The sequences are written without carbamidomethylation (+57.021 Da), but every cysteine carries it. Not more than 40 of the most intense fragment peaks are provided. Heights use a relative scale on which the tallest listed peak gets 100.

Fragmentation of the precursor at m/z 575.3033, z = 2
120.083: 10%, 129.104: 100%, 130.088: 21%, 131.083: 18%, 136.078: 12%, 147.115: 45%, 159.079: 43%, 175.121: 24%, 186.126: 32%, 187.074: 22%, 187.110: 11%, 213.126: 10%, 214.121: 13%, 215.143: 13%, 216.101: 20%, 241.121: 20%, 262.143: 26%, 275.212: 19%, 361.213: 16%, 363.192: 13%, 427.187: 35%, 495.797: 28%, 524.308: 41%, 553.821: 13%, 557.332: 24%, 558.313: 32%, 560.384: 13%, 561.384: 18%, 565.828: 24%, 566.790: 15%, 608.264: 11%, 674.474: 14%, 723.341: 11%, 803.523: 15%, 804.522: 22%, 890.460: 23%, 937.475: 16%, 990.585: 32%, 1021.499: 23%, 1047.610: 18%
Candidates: {"KMDALVESEK": "high, 90%"}
Chemical formula: C48H84N12O18S
Error: +15.1 ppm
Backbone bonds with an ion: 4 of 9
Residues the ladder does not order: D3-E7, S8-E9
Peak labels: 130.088: y1-NH3, 147.115: y1, 363.192: y3, 566.790: prec-NH3++, 890.460: y8, 1021.499: y9

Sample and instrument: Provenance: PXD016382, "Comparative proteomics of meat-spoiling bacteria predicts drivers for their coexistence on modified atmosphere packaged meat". Five meat-spoiling bacteria (Brochothrix thermosphacta and four lactic acid bacteria of the genera Carnobacterium and Leuconostoc) were grown in a meat simulation medium under constant aeration with air, 100% N2, 30% CO2/70% O2 or 30% CO2/70% N2. The study asks how oxygen and carbon dioxide reshape each species' proteome, using label-free quantitative proteomics of exponential-phase cells from triplicate cultures. Experimental condition: material: bacterial cells; medium: meat simulation medium; time: exponential growth phase. Proteolytic enzyme: trypsin. The measurements used Q Exactive HF-X as the mass spectrometer and HCD for fragmentation.